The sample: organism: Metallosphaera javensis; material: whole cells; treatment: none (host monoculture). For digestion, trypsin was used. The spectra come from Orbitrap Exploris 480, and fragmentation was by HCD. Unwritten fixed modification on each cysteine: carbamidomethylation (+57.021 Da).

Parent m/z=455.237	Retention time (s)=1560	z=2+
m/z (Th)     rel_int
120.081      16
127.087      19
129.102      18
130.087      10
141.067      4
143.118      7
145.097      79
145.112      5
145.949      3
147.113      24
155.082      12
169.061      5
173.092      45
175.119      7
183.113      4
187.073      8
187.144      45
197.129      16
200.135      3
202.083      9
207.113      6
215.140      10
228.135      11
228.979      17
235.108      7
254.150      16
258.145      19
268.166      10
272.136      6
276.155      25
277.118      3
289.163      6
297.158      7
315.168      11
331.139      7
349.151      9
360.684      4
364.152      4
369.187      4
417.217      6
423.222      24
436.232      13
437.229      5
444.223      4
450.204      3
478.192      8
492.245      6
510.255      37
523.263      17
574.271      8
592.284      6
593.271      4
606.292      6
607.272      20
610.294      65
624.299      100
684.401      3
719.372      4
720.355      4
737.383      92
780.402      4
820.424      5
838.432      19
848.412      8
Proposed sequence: ATLNSFEK [high]
Calculated mass: 908.4603 Da
Share of listed intensity explained: 74%
Measured neutral mass: 908.459 Da
Order not shown by the fragments: none
Fragment matches:
147.113: y(1)
276.155: y(2)
423.222: y(3)
510.255: y(4)
624.299: y(5)
737.383: y(6)
838.432: y(7)
173.092: b(2)
129.102: y(1)-H2O
130.087: y(1)-NH3
258.145: y(2)-H2O
492.245: y(4)-H2O
606.292: y(5)-H2O
607.272: y(5)-NH3
719.372: y(6)-H2O
720.355: y(6)-NH3
360.684: y(6)-NH3^2
820.424: y(7)-H2O
155.082: b(2)-H2O
268.166: b(3)-H2O
145.097: a(2)
187.144: internal TL-CO
197.129: internal TL-H2O
202.083: internal NS
207.113: internal SF-CO
215.140: internal TL
228.135: internal LN
235.108: internal SF
277.118: internal FE
297.158: internal LNS-H2O
315.168: internal LNS
331.139: internal NSF-H2O
349.151: internal NSF
364.152: internal SFE
478.192: internal NSFE
120.081: immonium F